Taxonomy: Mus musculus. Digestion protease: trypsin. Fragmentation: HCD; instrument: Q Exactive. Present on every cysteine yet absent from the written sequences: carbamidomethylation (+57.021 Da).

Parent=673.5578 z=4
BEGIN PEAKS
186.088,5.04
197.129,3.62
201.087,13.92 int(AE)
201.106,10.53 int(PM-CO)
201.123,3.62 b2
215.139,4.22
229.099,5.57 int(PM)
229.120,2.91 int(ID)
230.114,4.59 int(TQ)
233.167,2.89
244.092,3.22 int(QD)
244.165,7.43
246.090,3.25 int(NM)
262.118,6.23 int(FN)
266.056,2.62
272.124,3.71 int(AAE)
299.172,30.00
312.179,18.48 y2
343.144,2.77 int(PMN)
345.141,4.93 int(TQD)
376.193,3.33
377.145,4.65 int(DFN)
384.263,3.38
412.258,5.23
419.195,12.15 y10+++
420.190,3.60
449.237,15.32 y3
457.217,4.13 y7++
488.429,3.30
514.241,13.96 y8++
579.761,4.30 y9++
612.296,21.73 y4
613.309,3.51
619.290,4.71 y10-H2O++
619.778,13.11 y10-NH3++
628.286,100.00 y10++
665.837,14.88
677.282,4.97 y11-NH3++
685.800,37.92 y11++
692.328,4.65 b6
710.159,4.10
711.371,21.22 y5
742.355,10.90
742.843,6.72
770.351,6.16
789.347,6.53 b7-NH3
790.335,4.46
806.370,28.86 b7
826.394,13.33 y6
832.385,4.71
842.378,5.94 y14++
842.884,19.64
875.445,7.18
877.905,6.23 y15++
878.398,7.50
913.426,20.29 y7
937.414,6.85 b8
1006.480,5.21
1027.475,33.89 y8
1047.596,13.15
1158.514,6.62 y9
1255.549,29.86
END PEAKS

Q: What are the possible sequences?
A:
* LSTQDFNMAAEIDPMNSDVYHHR [99%]

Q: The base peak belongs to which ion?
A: m/z 628.286 is y10++: the last 10 residues (PMNSDVYHHR), charge 2+.